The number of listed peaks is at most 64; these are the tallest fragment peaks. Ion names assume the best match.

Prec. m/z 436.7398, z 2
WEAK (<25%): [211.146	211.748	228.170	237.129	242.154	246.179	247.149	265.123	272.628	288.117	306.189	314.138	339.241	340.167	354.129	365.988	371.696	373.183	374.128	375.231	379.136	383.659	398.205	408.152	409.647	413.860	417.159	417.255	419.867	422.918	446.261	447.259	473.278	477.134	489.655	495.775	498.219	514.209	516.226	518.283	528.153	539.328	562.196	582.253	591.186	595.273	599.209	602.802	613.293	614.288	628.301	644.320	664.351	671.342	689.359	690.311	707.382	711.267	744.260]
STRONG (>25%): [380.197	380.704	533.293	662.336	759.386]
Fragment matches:
ion	m/z
y7^2	380.20
y7	759.39
y5	533.29
y6	662.34
int ESAE	417.16
int ESA	288.12
y6-H2O	644.32
y4	446.26
y2	246.18
y3	375.23
b2	211.15
y2-H2O	228.17
Hits:
1) LPESAEVK, 99%
Formula: C38H65N9O14; Precursor mass error: -0.1 ppm; Explained intensity: 45%; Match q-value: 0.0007; Protein's organism: Acetivibrio thermocellus

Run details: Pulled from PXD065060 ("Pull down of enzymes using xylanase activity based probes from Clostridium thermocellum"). This sample is of Acetivibrio thermocellus DSM 2360 origin. Sample conditions: strain: DSM 2360; material: secretome; medium: MTC medium with cellobiose. Digestion: trypsin. MS instrument: timsTOF HT.